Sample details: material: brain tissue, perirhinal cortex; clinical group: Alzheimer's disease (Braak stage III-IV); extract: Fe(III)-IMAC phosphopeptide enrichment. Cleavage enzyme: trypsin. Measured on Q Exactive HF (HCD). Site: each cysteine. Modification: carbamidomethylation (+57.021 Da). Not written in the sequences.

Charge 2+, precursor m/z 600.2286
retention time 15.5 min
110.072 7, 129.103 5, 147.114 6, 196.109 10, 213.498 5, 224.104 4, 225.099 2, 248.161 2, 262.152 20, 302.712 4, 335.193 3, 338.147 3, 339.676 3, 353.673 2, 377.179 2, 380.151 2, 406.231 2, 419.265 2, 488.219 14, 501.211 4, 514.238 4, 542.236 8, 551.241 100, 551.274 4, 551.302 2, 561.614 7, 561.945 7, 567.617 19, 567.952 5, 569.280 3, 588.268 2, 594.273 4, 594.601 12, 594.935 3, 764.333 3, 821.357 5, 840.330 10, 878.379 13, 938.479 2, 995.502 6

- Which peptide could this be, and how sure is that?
  GS[Phospho]PGGYSHDSR, 99%

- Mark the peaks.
  110.072: H immonium
224.104: b3-98
225.099: int SH
262.152: y2
338.147: b5-98
377.179: y3
488.219: y9^2+
501.211: b6-98
514.238: y4
551.241: precursor-98^2+
764.333: y6
821.357: y7
840.330: b9-98
878.379: y8

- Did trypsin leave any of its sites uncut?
  Missed cleavages: none.